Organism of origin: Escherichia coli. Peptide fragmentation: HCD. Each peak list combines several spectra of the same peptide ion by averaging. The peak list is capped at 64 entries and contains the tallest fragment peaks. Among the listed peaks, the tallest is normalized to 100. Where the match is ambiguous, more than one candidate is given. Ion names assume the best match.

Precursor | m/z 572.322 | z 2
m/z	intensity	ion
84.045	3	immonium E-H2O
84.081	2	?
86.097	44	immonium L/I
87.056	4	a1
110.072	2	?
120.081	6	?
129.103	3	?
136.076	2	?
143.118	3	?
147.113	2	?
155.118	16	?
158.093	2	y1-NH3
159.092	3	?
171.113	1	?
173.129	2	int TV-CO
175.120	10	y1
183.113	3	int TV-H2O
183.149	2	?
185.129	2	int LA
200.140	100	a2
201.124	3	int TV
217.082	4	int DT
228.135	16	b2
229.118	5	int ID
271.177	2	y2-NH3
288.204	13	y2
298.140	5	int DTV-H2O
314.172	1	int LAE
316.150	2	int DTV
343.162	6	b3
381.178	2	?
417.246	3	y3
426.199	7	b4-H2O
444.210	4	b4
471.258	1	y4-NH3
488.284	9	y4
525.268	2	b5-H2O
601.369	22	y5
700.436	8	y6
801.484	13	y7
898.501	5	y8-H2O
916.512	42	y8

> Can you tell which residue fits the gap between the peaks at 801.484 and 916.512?
Peak-to-peak difference 115.028; matches aspartate (D), residue mass 115.027.

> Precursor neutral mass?
M = (m/z − 1.00728) × 2 = 1142.629 Da.

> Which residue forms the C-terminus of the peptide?
R (arginine).

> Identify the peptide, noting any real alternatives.
[+57.0215]-GIDTVLAELR (confident, 99%)

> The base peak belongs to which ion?
Ion: a2. m/z: 200.140. Corresponds to the first 2 residues (GI), charge 1+, minus CO.

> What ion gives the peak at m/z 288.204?
You are looking at y2 at m/z 288.204, which corresponds to the last 2 residues (LR), charge 1+.

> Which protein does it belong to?
Large ribosomal subunit protein bL28 (rpmB, P0A7M2), residues 63 to 72.

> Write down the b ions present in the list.
b2, b3 and b4.